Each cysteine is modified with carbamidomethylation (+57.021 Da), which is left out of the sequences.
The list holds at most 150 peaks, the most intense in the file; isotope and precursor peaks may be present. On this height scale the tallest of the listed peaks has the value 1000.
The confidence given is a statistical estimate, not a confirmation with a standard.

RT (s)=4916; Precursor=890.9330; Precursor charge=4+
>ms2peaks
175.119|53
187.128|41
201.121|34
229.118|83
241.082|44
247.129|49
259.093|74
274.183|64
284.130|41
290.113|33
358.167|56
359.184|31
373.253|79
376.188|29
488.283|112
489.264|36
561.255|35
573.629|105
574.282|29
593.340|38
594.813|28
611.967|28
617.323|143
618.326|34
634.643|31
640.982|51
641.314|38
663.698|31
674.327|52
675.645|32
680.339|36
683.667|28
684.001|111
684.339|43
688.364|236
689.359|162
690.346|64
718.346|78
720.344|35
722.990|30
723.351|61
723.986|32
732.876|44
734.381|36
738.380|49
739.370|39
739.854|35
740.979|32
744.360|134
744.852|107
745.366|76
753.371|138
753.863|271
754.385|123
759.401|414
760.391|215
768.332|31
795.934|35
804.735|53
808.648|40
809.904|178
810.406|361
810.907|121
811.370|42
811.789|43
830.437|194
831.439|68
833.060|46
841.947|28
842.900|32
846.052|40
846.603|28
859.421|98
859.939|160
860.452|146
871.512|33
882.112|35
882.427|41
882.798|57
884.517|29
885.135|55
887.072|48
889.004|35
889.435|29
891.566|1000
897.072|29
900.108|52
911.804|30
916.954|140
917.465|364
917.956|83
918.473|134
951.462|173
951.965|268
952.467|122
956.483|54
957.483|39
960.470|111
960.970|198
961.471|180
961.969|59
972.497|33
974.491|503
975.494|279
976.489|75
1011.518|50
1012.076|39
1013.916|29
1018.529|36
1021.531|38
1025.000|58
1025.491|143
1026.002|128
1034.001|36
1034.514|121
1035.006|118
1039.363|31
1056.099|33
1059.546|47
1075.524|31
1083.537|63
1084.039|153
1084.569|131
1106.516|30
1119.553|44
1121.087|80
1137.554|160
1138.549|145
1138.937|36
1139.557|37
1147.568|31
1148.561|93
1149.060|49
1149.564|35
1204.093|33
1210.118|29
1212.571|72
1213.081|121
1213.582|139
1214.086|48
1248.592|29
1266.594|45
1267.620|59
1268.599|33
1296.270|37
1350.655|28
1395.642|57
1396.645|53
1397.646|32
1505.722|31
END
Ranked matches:
#1 TLHAGITHENLCSAIVDSFVEEYGSAAAEDVVR - 99%
Mods: only the fixed ones
Calculated mass: 3559.6889 Da
Precursor mass error: +3.9 ppm
Bond coverage: 19 of 32
Protein match: lipoate--protein ligase (TGME49_271820, S8EYM8)
Residues: 312-344
Protein's organism: Toxoplasma gondii
Neutral mass: 3559.703 Da
Peak identities: y1 175.119, y3 373.253, y4 488.283, y5 617.323, y6 688.364, y7 759.401, y8 830.437, y9 917.465, y10 974.491, y11 1137.554, y12 1266.594, y13 1395.642, b6 593.340, b12 2+ 674.327, b14 1505.722, b14 2+ 753.371, b15 2+ 809.904, b17 2+ 916.954, b18 2+ 960.470, b19 2+ 1034.001, b20 2+ 1083.537, b22 2+ 1212.571, y10-H2O 956.483, y11-H2O 1119.553, y12-H2O 1248.592, b14-H2O 2+ 744.360, b14-NH3 2+ 744.852, b18-H2O 2+ 951.462, b18-NH3 2+ 951.965, b19-H2O 2+ 1025.000, b19-NH3 2+ 1025.491, internal VE 229.118, internal EE-H2O 241.082, internal EE 259.093, internal FVE 376.188, y5 M+1 618.326, y8 M+1 831.439, y9 M+1 918.473, b18-NH3 2+ M+1 952.467, y10-H2O M+1 957.483, b18 2+ M+1 960.970, b18 2+ M+2 961.471, b18 2+ M+3 961.969, y10 M+1 975.494, y10 M+2 976.489, b20 2+ M+1 1084.039, y11 M+1 1138.549, y11 M+2 1139.557, b22 2+ M+1 1213.081, b22 2+ M+2 1213.582, b22 2+ M+3 1214.086, y13 M+1 1396.645, y13 M+2 1397.646

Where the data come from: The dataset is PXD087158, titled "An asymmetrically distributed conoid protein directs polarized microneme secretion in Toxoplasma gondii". Sample source (organism): Toxoplasma gondii ME49. Experimental condition: extract: streptavidin enrichment of biotinylated proteins, in-gel tryptic digest. The digest was prepared with trypsin.